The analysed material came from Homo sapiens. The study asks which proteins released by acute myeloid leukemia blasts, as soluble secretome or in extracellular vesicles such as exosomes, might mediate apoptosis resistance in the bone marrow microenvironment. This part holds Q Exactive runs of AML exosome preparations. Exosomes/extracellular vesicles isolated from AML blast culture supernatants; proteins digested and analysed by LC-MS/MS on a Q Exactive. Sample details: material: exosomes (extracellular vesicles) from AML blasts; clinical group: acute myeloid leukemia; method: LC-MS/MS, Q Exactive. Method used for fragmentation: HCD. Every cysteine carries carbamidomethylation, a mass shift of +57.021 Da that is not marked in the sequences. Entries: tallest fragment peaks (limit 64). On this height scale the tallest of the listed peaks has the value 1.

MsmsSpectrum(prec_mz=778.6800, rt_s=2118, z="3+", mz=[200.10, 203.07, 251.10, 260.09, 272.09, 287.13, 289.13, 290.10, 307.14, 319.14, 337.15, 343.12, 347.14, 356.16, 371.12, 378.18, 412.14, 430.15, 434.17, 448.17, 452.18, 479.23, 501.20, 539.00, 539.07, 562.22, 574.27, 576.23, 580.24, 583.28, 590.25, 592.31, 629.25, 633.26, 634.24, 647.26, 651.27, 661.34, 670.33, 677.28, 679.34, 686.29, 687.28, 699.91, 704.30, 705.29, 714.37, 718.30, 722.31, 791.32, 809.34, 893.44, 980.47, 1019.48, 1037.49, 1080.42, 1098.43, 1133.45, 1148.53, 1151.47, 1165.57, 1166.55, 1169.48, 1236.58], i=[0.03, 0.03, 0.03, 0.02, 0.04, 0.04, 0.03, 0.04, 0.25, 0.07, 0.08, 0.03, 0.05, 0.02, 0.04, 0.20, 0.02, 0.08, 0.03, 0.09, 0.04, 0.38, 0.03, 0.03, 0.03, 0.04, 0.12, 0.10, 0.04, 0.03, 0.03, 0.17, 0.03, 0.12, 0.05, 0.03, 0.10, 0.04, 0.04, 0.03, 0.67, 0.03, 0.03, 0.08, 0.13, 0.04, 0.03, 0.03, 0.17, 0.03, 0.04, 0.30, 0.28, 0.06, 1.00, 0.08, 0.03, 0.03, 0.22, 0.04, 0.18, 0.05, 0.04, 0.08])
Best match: GGSYSQAASSDSAQGSDVSLTACK (prob. 99%)
Calculated monoisotopic mass: 2333.0077 Da
Precursor mass error: +4.5 ppm
Bonds covered: 15 of 23
Peak assignments: 1037.49 y10; 679.34 y6; 479.23 y4; 893.44 y8; 980.47 y9; 307.14 y2; 1148.53 y11-17; 378.18 y3; 1165.57 y11; 592.31 y5; 722.31 b8; 704.30 b8-18; 574.27 y11-18^2; 633.26 b7-18; 651.27 b7; 1080.42 b12-18; 1236.58 y12; 1019.48 y10-18; 634.24 b7-17; 347.14 b4-18; 1169.48 b13; 272.09 internal SSD-18; 580.24 b6; 562.22 b6-18; 809.34 b9; 290.10 internal SSD; 1151.47 b13-18; 452.18 b5; 705.29 b8-17; 287.13 internal SQA; 661.34 y6-18; 583.28 y11^2; 1098.43 b12; 289.13 y2-18; 200.10 internal QA; 434.17 b5-18; 251.10 internal SY; 203.07 internal SD; 260.09 internal GSD